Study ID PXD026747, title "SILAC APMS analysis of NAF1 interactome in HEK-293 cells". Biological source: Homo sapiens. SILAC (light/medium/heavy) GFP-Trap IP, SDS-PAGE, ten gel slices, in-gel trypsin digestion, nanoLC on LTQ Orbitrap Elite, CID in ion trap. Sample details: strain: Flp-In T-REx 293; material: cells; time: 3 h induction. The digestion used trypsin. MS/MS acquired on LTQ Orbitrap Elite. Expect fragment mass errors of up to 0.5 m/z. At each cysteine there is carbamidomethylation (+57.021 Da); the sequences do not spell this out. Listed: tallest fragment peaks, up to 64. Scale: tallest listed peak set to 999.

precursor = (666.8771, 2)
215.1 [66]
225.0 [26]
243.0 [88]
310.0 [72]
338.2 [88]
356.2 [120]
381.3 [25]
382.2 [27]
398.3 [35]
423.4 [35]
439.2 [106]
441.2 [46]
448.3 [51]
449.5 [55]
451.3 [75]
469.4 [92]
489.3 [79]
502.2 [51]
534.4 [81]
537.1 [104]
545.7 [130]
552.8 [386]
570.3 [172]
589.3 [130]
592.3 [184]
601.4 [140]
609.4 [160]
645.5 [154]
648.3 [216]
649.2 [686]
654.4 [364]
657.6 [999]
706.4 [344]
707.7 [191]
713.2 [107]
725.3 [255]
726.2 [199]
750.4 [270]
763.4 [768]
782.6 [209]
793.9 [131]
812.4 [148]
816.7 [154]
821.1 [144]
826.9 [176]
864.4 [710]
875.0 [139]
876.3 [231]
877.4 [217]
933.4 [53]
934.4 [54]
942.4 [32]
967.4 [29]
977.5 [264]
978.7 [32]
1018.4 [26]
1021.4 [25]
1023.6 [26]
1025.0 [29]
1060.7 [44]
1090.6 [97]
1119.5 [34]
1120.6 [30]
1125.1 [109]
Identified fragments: {"a2": 215.1, "b2-H2O": 225.0, "b2": 243.0, "b3-H2O": 338.2, "b3": 356.2, "y7^2": 382.2, "y3": 439.2, "b4-H2O": 451.3, "b4": 469.4, "y9^2": 489.3, "y4-H2O": 534.4, "y10^2": 545.7, "b5": 570.3, "y5-NH3": 592.3, "y5 or b6-H2O": 609.4, "precursor-H2O^2": 657.6, "y6": 706.4, "y7": 763.4, "y8": 864.4, "y9": 977.5, "b10": 1023.6, "y10": 1090.6}
Hits:
1. ELLLTGPGLEER(+6) 99%
Mods: a heavy SILAC label on R12
Calculated monoisotopic mass: 1331.7392 Da
Error: +0.3 ppm